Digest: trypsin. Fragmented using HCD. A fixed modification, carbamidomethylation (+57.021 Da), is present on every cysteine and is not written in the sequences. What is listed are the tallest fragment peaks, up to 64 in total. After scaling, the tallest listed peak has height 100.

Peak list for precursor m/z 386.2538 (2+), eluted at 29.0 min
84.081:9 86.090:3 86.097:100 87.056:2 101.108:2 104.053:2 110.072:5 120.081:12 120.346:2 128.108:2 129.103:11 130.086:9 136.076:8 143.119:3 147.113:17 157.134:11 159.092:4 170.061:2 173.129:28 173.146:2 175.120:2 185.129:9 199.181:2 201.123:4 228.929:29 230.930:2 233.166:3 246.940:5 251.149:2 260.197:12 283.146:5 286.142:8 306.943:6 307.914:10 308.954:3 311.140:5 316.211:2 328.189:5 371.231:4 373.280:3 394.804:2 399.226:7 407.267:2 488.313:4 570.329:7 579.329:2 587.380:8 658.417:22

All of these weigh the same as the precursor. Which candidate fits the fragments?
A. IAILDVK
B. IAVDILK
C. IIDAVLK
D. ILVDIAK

Candidate B, IAVDILK.

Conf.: 99%
Fragment ions: immonium K-NH3 at 84.081 | immonium L/I at 86.097 | immonium K at 101.108 | y1-H2O at 129.103 | y1-NH3 at 130.086 | y1 at 147.113 | a2 at 157.134 | b2 at 185.129 | y2 at 260.197 | internal AVD at 286.142 | internal VDI at 328.189 | a4 at 371.231 | y3 at 373.280 | b4 at 399.226 | y4 at 488.313 | y5 at 587.380 | y6 at 658.417